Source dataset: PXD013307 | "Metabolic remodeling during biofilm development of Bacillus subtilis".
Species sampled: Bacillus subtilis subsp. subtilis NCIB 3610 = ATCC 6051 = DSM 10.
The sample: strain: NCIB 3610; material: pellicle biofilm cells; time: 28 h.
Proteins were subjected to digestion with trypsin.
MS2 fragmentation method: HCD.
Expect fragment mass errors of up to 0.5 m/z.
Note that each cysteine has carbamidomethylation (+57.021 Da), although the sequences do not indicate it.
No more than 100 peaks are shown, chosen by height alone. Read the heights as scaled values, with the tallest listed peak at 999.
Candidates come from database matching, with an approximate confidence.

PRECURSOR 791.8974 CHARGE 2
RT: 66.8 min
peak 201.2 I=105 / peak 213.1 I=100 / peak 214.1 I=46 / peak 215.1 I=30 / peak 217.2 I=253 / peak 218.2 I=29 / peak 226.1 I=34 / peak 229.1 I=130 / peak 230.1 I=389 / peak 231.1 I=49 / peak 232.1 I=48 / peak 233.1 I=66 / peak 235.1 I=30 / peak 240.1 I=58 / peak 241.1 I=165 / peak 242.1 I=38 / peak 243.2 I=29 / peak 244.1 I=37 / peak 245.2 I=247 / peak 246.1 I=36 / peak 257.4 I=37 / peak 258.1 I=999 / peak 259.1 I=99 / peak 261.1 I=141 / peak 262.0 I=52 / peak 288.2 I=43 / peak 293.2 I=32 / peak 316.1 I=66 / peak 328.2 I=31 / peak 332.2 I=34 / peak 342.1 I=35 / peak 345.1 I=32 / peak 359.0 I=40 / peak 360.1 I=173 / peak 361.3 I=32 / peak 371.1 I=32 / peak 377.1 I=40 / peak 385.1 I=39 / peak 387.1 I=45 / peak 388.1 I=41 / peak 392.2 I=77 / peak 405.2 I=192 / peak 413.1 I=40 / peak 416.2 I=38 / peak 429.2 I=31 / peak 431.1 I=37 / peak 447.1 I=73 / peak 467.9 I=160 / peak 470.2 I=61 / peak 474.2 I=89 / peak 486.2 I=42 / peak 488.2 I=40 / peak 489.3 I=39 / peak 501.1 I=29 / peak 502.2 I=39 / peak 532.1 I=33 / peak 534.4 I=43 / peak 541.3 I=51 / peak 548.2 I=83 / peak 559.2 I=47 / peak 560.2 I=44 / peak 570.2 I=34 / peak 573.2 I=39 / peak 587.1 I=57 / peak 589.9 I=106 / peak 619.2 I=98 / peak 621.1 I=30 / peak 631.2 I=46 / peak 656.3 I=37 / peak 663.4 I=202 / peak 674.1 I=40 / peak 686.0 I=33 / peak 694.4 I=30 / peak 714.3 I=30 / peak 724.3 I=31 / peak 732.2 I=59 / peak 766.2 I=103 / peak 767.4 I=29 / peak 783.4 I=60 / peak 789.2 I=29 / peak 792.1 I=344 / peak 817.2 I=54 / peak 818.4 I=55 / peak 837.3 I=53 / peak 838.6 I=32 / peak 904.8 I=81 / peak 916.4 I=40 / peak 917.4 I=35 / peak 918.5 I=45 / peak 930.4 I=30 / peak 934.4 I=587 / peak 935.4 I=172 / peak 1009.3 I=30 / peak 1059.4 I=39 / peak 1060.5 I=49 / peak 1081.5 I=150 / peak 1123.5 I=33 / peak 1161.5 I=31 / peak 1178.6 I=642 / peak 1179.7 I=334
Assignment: WAFPFPAFATWNK
Reliability: 0.99
Mass error: +2.1 ppm
Explained intensity: 54%
Bond coverage: 9 of 12
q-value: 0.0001
From protein: Uncharacterized protein YobT (yobT, O34910)
Precursor neutral mass: 1581.780 Da
Peaks accounted for:
m/z 230.1: a2
m/z 240.1: b2-H2O
m/z 241.1: b2-NH3
m/z 244.1: y2-NH3
m/z 258.1: b2
m/z 261.1: y2
m/z 377.1: a3
m/z 387.1: b3-H2O
m/z 405.2: b3
m/z 429.2: y3-H2O
m/z 447.1: y3
m/z 467.9: y8^2
m/z 474.2: a4
m/z 502.2: b4
m/z 548.2: y4
m/z 589.9: y10^2
m/z 619.2: y5
m/z 631.2: b5-H2O
m/z 663.4: y11^2
m/z 837.3: y7
m/z 934.4: y8
m/z 935.4: y8 isotope
m/z 1081.5: y9
m/z 1161.5: y10-NH3
m/z 1178.6: y10
m/z 1179.7: y10 isotope